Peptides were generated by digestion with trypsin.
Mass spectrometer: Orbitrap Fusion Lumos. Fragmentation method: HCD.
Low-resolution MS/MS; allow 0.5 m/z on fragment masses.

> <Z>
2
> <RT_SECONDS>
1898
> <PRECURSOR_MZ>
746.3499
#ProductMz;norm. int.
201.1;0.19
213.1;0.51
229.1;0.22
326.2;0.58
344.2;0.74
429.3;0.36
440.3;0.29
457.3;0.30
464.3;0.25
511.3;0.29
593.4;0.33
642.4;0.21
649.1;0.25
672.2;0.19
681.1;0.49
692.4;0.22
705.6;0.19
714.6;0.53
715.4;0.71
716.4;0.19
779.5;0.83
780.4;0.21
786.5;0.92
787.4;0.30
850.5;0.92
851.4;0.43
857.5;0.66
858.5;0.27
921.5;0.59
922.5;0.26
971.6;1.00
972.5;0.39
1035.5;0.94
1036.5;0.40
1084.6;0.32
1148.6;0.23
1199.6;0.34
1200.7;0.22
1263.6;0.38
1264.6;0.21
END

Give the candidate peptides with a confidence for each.
1. MPDLNAASVEAAM[Oxidation]R (prob. 99%)

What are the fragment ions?
201.1 a2, 229.1 b2, 326.2 b3-H2O, 344.2 b3, 429.3 a4, 440.3 b4-NH3, 457.3 b4, 464.3 y4, 593.4 y5, 642.4 b6, 681.1 y13++, 692.4 y6, 779.5 y7, 780.4 y7 isotope, 850.5 y8, 851.4 y8 isotope, 921.5 y9, 922.5 y9 isotope, 1035.5 y10, 1036.5 y10 isotope, 1148.6 y11, 1263.6 y12, 1264.6 y12 isotope

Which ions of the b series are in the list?
b2, b3, b4 and b6.

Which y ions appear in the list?
y4, y5, y6, y7, y8, y9, y10, y11, y12 and y13.